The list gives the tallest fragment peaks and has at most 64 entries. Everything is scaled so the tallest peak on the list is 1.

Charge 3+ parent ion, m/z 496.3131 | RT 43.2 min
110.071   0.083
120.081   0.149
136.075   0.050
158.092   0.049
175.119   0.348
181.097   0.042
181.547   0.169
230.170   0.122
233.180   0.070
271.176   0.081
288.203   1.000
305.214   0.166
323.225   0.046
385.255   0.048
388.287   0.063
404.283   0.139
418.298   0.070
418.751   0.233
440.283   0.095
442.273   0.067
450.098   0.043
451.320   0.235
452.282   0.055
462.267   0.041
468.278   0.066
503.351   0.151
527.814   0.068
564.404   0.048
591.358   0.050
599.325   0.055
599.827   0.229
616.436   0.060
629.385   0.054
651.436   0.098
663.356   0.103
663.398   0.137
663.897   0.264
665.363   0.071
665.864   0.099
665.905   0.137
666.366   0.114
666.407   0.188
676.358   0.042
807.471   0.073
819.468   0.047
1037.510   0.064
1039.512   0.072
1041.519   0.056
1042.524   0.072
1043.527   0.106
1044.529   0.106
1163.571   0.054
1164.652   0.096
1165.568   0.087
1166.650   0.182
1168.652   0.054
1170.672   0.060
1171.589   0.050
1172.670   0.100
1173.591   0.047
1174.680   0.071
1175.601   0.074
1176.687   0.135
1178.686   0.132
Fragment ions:
451.320: y1 +K(tmtpro)
564.404: y2 +L
651.436: y3 +S
452.282: b1 +(tmtpro)-F
418.751: b4^2+ +RLD
462.267: b5^2+ +S
591.358: b2-NH3
819.468: b4-NH3
120.081: imm. F
305.214: cleaved tag
Suggested sequence: (tmtpro)-FRLDSLK(tmtpro)
Confidence: 0.90
Formula: C56[13C]14H117N13[15N]4O17
Error: +0.7 ppm
Cleavages seen: 4 of 6
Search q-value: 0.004
Protein match: TBC1 domain family member 1 (Tbc1d1, Q60949)
Location: 485-491
Species: Mus musculus

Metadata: Sample source (organism): Mus musculus. Conditions of this sample: material: cerebellum; tmt mix: wild type and Fmr1 knockout. Cleaved with trypsin. MS/MS on Orbitrap Eclipse, fragmentation by HCD.